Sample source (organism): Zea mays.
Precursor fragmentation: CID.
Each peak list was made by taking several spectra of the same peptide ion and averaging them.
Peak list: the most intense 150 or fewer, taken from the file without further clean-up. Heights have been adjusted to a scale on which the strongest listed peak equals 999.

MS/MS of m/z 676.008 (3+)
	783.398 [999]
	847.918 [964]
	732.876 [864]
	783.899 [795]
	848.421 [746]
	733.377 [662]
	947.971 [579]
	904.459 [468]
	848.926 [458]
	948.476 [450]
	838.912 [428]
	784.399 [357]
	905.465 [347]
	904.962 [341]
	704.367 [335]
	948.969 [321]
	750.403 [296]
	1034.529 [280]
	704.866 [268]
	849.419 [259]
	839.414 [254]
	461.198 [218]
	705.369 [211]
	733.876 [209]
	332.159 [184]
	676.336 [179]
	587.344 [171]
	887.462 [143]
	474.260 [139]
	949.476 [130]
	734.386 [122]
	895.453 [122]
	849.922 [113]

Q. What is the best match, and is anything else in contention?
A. MSIETGPYLFHYIIEGR
Confidence: high

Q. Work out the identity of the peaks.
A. 474.260 is y4; 587.344 is y5; 750.403 is y6; 887.462 is y7; 1034.529 is y8; 704.367 is y11 2+; 732.876 is y12 2+; 783.398 is y13 2+; 847.918 is y14 2+; 904.459 is y15 2+; 947.971 is y16 2+; 332.159 is b3; 461.198 is b4; 838.912 is y14-H2O 2+; 895.453 is y15-H2O 2+; 704.866 is y11 2+ isotope; 705.369 is y11 2+ 2nd isotope; 733.377 is y12 2+ isotope; 733.876 is y12 2+ 2nd isotope; 734.386 is y12 2+ 3rd isotope; 783.899 is y13 2+ isotope; 784.399 is y13 2+ 2nd isotope; 839.414 is y14-H2O 2+ isotope; 848.421 is y14 2+ isotope; 848.926 is y14 2+ 2nd isotope; 849.419 is y14 2+ 3rd isotope; 904.962 is y15 2+ isotope; 905.465 is y15 2+ 2nd isotope; 948.476 is y16 2+ isotope; 948.969 is y16 2+ 2nd isotope; 949.476 is y16 2+ 3rd isotope

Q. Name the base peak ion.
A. m/z 783.398 is labelled y13 2+, which refers to the last 13 residues (TGPYLFHYIIEGR), charge 2+.

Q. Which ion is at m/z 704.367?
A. At m/z 704.367 the ion is y11 2+, which denotes the last 11 residues (PYLFHYIIEGR), charge 2+.